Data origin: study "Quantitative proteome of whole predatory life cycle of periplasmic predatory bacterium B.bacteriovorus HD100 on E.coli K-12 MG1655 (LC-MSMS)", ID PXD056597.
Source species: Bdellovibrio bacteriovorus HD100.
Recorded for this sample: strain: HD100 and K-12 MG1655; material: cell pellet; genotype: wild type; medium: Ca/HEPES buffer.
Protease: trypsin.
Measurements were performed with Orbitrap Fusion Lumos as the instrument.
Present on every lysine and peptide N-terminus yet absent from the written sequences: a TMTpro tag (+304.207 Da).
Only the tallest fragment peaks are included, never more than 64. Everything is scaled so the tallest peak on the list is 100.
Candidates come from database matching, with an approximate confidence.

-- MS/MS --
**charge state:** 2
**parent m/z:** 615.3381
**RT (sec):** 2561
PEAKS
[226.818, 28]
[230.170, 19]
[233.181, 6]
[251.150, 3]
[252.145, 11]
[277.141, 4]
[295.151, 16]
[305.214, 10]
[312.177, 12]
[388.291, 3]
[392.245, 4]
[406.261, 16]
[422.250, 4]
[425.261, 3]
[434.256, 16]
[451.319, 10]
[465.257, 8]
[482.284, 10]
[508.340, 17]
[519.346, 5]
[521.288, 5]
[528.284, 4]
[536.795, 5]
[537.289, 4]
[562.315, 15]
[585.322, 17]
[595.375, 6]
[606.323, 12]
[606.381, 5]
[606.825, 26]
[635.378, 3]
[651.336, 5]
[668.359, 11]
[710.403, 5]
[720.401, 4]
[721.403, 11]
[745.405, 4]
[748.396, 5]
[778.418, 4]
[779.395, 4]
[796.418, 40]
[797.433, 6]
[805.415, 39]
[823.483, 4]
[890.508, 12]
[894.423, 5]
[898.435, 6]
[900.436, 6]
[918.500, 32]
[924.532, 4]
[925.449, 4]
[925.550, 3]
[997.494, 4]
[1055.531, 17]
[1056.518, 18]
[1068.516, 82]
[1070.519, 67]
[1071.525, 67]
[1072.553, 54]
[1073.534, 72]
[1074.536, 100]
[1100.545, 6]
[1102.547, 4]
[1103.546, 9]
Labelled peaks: 295.15 [y2-NH3] | 305.21 [tag ion] | 312.18 [y2] | 406.26 [a1] | 425.26 [y3] | 434.26 [b1] | 465.26 [y4-NH3] | 482.28 [y4] | 528.28 [b6 2+] | 562.32 [b2] | 606.83 [precursor-NH3 2+] | 651.34 [y5-NH3] | 668.36 [y5] | 720.40 [a3] | 748.40 [b3] | 779.40 [y6-NH3] | 796.42 [y6] | 805.42 [b4] | 890.51 [a5] | 918.50 [b5]
Ranked matches:
1) EQWGIHR: 0.99
Chemical formula: C49[13C]7H85N15[15N]2O14
Backbone bonds with an ion: 6 of 6
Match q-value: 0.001
Protein match: ATP synthase subunit beta (atpD, Q6MGM7)
Protein's organism: Bdellovibrio bacteriovorus
Observed mass: 1228.662 Da